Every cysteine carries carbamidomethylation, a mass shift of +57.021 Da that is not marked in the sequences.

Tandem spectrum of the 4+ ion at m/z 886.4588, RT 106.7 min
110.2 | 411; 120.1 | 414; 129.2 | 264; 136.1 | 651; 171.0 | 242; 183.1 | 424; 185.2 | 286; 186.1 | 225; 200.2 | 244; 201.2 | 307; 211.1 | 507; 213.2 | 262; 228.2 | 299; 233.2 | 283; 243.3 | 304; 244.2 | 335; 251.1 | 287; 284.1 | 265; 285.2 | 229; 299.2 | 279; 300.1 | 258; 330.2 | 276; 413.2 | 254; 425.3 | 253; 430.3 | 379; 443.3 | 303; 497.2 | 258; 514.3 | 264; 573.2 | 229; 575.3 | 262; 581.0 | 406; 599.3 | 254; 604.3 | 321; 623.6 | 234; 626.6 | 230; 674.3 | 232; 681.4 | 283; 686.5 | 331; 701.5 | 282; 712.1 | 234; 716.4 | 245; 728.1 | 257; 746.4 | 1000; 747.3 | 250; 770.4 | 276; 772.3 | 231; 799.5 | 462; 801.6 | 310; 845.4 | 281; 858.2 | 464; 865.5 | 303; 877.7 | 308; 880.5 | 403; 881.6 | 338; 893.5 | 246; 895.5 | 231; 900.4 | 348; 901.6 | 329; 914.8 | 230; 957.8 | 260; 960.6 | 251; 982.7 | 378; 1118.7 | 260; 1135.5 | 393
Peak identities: 746.4 = y7 | 211.1 = b2 | 183.1 = a2 | 110.2 = imm H | 581.0 = b11 2+ | 1135.5 = y21 2+ | 982.7 = y9 | 900.4 = b25 3+ | 845.4 = y8 | 747.3 = y7 M+1 | 895.5 = b9 | 914.8 = y17 2+
Interpretation: LPLGN[Deamidated]ATQVQHLSELLNMSDVVSLHVPENASTK, probability 55%; alternatively LPLGNATQ[Deamidated]VQHLSELLNMSDVVSLHVPENASTK, probability 20%; alternatively LPLGNATQVQ[Deamidated]HLSELLNMSDVVSLHVPENASTK, probability 10%
The fragments leave the site open.
Measured neutral mass: 3541.806 Da

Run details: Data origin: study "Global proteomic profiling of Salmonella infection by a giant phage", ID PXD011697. The sample originates from Salmonella phage SPN3US. Sample details: material: cells; medium: M9CA medium with glucose. Proteins were cut into peptides with trypsin. Spectra were acquired on Orbitrap Fusion Lumos. Fragments were measured at unit resolution, so match them within 0.5 m/z.